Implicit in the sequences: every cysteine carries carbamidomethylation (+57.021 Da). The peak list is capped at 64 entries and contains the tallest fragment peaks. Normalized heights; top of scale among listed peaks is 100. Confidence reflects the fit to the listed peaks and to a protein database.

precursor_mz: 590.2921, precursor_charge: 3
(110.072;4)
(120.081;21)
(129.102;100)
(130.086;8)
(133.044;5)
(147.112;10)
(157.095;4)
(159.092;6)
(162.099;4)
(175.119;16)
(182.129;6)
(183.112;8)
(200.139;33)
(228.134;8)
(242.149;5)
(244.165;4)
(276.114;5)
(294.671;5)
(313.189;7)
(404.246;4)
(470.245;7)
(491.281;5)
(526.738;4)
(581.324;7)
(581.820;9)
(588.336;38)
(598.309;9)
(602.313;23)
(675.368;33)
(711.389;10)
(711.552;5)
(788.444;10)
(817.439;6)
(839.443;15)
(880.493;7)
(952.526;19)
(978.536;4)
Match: AKESDFSDTLSPSKEK, 90%
Formula: C75H121N19O30 | Mass error: +1.0 ppm | Organism: Homo sapiens | Precursor neutral mass: 1767.854 Da | Order not fixed by the main ion series: A1-K2, E3-T9, K14-E15
Identified fragments:
m/z 120.081: imm(F)
m/z 129.102: y1-H2O
m/z 130.086: y1-NH3
m/z 147.112: y1
m/z 182.129: b2-H2O
m/z 183.112: b2-NH3
m/z 200.139: b2
m/z 294.671: y5²⁺
m/z 404.246: y3
m/z 491.281: y4
m/z 588.336: y5
m/z 675.368: y6
m/z 788.444: y7

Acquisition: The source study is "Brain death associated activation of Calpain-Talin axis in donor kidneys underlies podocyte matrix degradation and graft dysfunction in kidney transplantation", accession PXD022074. Organism of origin: Homo sapiens. The digestion used trypsin. Instrument | Q Exactive HF.